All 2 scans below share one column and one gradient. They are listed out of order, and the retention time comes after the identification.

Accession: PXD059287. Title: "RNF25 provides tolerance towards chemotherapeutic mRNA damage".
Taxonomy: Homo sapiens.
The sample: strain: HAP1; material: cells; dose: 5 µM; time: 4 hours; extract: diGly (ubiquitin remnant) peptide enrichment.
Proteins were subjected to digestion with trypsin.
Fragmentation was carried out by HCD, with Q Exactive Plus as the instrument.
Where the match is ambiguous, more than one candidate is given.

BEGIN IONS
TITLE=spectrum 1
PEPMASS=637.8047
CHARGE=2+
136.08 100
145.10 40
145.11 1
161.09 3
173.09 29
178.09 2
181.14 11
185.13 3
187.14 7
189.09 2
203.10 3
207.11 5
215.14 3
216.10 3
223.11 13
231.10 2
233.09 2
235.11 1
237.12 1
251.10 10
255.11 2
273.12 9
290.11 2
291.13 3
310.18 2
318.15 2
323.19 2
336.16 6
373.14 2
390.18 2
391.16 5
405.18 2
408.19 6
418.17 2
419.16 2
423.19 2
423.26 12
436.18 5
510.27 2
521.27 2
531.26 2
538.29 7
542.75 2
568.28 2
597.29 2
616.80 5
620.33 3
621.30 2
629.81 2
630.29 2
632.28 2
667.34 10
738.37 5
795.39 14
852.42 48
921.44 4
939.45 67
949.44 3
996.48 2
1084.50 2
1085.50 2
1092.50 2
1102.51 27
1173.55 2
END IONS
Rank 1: TAYSGGAEDLER(+6.02)
Confidence in the match: very strong, 99%
Peak annotations:
  136.08 imm. Y
  939.45 y(9)
  852.42 y(8)
  145.10 a(2)
  173.09 b(2)
  1102.51 y(10)
  795.39 y(7)
  223.11 int YS-CO
  423.26 y(3)
  181.14 y(1)
  251.10 int YS
  667.34 y(5)
  273.12 int SGGA
  538.29 y(4)
  336.16 b(3)
  738.37 y(6)
  207.11 int AY-CO
  921.44 y(9)-H2O
  310.18 y(2)
  1085.50 y(10)-H2O+i
  1173.55 y(11)
  542.75 y(10)-H2O^2
  521.27 y(4)-NH3
  1084.50 y(10)-H2O
  423.19 b(4)
  318.15 b(3)-H2O
  233.09 int YS-H2O
  405.18 b(4)-H2O
  235.11 int AY
tR = 30.4 min

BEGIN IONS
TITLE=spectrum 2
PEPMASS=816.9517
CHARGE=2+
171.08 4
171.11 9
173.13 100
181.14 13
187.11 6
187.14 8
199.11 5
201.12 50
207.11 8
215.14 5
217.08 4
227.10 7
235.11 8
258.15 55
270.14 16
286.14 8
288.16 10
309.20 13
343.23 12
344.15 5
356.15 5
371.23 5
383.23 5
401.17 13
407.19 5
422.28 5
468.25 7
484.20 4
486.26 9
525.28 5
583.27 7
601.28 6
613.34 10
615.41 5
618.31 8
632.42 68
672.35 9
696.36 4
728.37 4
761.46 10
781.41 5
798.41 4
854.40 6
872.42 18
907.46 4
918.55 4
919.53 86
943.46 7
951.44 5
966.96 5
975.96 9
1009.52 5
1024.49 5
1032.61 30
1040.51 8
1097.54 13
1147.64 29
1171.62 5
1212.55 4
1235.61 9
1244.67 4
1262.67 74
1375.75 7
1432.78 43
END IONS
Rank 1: TVGIDDLTGEPLIQR(+6.02)
Confidence in the match: very strong, 99%
Peak annotations:
  173.13 a(2)
  919.53 y(8)
  1262.67 y(11)
  632.42 y(5)
  258.15 b(3)
  201.12 b(2)
  1432.78 y(13)
  1032.61 y(9)
  1147.64 y(10)
  181.14 y(1)
  309.20 y(2)
  401.17 int GIDD
  343.23 a(4)
  761.46 y(6)
  171.11 int GI
  486.26 b(5)
  187.14 int LT-CO
  286.14 int GID
  583.27 b(6)-H2O
  468.25 b(5)-H2O
  1375.75 y(12)
  227.10 int EP
  601.28 b(6)
  344.15 int IDD
  422.28 y(3)
  215.14 int LT
  199.11 int EP-CO
  371.23 b(4)
  1244.67 y(11)-H2O
  696.36 b(7)-H2O
tR = 63.0 min